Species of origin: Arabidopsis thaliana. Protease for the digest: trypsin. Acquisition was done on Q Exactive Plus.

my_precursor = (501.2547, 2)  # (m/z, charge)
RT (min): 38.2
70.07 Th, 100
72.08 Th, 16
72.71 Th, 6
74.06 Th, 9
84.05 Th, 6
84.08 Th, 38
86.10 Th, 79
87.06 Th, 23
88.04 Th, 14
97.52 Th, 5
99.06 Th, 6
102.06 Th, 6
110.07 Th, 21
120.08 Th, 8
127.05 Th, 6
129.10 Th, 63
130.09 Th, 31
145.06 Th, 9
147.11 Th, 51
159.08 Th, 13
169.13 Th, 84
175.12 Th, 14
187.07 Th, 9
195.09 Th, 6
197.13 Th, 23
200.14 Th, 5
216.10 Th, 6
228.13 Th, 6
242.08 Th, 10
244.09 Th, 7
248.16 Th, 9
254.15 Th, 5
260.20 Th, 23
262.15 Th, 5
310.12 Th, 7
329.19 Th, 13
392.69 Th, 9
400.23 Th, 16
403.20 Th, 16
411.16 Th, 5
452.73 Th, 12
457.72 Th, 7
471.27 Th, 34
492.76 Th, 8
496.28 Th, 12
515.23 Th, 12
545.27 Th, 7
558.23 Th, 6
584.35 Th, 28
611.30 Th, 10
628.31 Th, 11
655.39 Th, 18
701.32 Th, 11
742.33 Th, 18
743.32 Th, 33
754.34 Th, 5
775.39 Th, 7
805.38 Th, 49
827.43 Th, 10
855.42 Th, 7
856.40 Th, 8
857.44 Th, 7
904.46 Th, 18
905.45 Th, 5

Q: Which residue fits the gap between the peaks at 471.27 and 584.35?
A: The match is leucine or isoleucine (L/I): gap 113.08, residue mass 113.08.

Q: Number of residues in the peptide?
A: Residues: 11.

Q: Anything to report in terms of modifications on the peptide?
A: No, none.

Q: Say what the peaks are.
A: y1 175.12, y3 329.19, y4 400.23, y5 471.27, y6 584.35, y7 655.39, y9 857.44, b2 145.06, b2-H2O 127.05, b3-H2O 242.08, P immonium 70.07, L/I immonium 86.10, D immonium 88.04

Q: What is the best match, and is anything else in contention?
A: GSDSALAAGPR - 99%

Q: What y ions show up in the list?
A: y1, y3, y4, y5, y6, y7 and y9.

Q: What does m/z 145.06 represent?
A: Assignment for m/z 145.06: b2, i.e. the first 2 residues (GS), charge 1+.

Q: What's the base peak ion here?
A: Assignment for m/z 70.07: P immonium, i.e. the immonium ion of proline.

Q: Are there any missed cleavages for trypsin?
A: None.